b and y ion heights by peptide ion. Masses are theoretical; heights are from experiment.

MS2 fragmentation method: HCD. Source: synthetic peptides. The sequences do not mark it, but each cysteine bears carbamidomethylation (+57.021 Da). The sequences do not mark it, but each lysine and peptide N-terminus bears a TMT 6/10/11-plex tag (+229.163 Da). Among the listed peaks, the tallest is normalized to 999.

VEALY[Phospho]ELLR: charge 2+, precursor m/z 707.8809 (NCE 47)
175.119 999 y1
288.203 130 y2
329.239 290 b1
401.287 210 y3
458.281 500 b2
529.318 599 b3
530.330 120 y4
642.402 539 b4
773.359 30 y5
885.432 140 b5
886.443 120 y6
957.481 60 y7
1014.475 120 b6
1086.523 40 y8

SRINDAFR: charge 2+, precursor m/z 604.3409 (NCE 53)
175.119 999 y1
317.202 210 b1
322.187 90 y2
350.719 50 b4++
393.224 260 y3
408.232 40 b5++
473.303 50 b2
508.251 30 y4
622.294 20 y5
700.430 40 b4
735.378 10 y6
815.457 40 b5

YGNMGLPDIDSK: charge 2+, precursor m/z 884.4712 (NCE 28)
376.276 200 y1
393.234 170 b1
463.308 999 y2
564.298 140 b3
578.335 110 y3
691.419 390 y4
695.338 140 b4
752.360 150 b5
865.444 799 b6
903.498 859 y6
1073.604 190 y8
1077.524 320 b8
1204.645 90 y9
1305.635 509 b10
1375.709 100 y11

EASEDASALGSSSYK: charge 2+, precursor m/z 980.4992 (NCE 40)
359.213 749 b1
376.276 519 y1
430.250 370 b2
517.282 250 b3
539.339 230 y2
600.327 20 y10++
626.371 180 y3
646.325 230 b4
713.403 150 y4
761.352 999 b5
800.435 100 y5
832.389 270 b6
857.457 260 y6
919.421 340 b7
970.541 130 y7
990.458 240 b8
1041.578 70 y8
1103.542 80 b9
1128.610 50 y9
1160.563 50 b10
1199.647 60 y10
1247.595 30 b11
1314.674 20 y11
1334.627 10 b12

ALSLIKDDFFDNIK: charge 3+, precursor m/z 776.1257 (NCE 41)
301.207 819 b1
302.205 60 y3++
376.276 839 y1
414.291 440 b2
489.360 270 y2
501.323 639 b3
542.878 140 b6++
600.392 350 b7++
603.403 769 y3
614.407 589 b4
657.905 999 b8++
718.430 230 y4
727.492 350 b5
731.440 100 b9++
800.443 90 y9++
804.974 80 b10++
856.985 80 y10++
862.487 450 b11++
865.498 180 y5
913.527 40 y11++
919.509 270 b12++
957.043 90 y12++
976.051 40 b13++
1012.567 310 y6
1013.585 190 y13++
1127.593 160 y7
1199.776 50 b7
1242.620 110 y8
1314.803 50 b8
1599.878 20 y9
1723.967 10 b11

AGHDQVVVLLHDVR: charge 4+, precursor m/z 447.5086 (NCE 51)
175.119 527 y1
248.147 569 b3++
263.640 111 y4++
274.187 999 y2
301.207 333 b1
305.661 819 b4++
358.229 708 b2
369.690 902 b5++
389.214 125 y3
419.224 69 b6++
495.288 153 b3
526.273 55 y4
610.315 375 b4
639.357 28 y5
738.373 55 b5
752.441 14 y6

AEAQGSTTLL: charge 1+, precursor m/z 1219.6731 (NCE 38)
245.186 20 y2
301.207 410 b1
430.250 999 b2
447.281 10 y4
501.287 569 b3
629.346 490 b4
686.367 320 b5
773.399 270 b6
874.447 170 b7
975.494 120 b8
1088.578 50 b9

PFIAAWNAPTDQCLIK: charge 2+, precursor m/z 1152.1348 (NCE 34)
376.276 904 y1
474.291 619 b2
489.360 333 y2
587.375 856 b3
602.444 143 y3
658.413 951 b4
729.450 999 b5
762.474 143 y4
890.533 523 y5
915.529 380 b6
1005.560 95 y6
1029.572 523 b7
1100.609 666 b8
1203.661 714 y8
1274.698 285 y9
1388.740 238 y10
1413.736 143 b11
1574.820 143 y11
1645.857 95 y12
1716.894 95 y13

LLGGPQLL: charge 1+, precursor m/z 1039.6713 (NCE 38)
132.102 10 y1
343.254 999 b1
456.338 480 b2
470.297 40 y4
513.360 430 b3
570.381 410 b4
584.340 20 y6
667.434 30 b5
697.424 90 y7
795.493 290 b6
908.577 60 b7

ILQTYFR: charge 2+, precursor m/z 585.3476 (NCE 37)
175.119 999 y1
322.187 60 y2
343.254 440 b1
456.338 320 b2
485.251 80 y3
584.397 599 b3
586.298 130 y4
685.445 889 b4
714.357 190 y5
827.441 759 y6
848.508 440 b5
995.576 290 b6

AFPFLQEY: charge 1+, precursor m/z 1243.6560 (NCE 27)
301.207 290 b1
439.182 40 y3
448.276 999 b2
545.328 40 b3
552.266 30 y4
692.397 350 b4
796.388 320 y6
805.481 420 b5
933.540 330 b6
943.456 130 y7
1062.582 160 b7